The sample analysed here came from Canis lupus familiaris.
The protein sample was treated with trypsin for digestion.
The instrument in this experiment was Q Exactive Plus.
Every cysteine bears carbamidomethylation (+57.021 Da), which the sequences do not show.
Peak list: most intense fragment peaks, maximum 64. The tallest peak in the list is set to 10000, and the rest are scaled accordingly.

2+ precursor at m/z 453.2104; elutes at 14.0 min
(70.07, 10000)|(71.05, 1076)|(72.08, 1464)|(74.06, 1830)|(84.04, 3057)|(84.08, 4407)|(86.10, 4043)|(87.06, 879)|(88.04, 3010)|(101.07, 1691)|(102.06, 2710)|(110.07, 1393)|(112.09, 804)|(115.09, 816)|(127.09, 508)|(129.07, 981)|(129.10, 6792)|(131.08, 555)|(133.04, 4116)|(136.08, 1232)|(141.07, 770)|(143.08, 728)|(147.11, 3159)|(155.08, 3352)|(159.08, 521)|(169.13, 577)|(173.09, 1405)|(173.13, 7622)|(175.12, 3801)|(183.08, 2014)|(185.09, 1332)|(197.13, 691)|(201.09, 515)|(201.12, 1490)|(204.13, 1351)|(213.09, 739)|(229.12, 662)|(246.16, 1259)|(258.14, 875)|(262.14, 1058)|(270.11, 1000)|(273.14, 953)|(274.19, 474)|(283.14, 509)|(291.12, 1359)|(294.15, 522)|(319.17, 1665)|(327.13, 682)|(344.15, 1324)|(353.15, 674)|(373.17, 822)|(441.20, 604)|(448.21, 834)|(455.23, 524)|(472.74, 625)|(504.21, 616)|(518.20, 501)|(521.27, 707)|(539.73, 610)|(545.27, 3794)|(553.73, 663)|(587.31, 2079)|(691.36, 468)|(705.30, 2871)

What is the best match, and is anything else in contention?
TVCPEGSR
P(correct): 98%

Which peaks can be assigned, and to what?
70.07: immonium P; 173.13: a2; 133.04: immonium C(cam); 175.12: y1; 545.27: y5; 84.04: immonium E-H2O; 705.30: y6; 102.06: immonium E; 74.06: a1; 319.17: y3; 201.12: b2; 72.08: immonium V; 344.15: y6-H2O 2+; 273.14: y5 2+; 448.21: y4; 112.09: immonium R-NH3; 353.15: y6 2+

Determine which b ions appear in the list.
b2.

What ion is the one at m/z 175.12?
m/z 175.12 is y1: the last residue (R), charge 1+.

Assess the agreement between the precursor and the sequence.
Computed m/z 453.2109, giving -1.1 ppm error.

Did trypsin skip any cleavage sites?
No missed sites.